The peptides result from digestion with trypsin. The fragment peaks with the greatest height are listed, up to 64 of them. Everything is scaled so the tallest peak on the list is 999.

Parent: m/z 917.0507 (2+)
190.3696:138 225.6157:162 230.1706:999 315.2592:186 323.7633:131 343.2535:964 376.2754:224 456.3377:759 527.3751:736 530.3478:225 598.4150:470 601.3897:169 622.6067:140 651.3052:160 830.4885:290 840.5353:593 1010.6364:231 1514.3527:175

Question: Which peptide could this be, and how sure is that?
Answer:
  (tmt)-LLAALEVASAAM(ox)AK(tmt)	very high

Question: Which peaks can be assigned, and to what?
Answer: cleaved tag at 230.1706, a1 at 315.2592, b1 at 343.2535, y1 at 376.2754, b2 at 456.3377, b3 at 527.3751, y3-CH4SO at 530.3478, b4 at 598.4150, y4-CH4SO at 601.3897, y7-CH4SO at 830.4885, b6 at 840.5353, b8 at 1010.6364

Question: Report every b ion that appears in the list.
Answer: b1, b2, b3, b4, b6 and b8.

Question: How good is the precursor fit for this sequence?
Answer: The theoretical m/z is 917.0496, which gives an error of +1.2 ppm.

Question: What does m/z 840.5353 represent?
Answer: What appears at m/z 840.5353 is b6, namely the first 6 residues (LLAALE), charge 1+.

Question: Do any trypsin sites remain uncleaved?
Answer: Zero missed sites.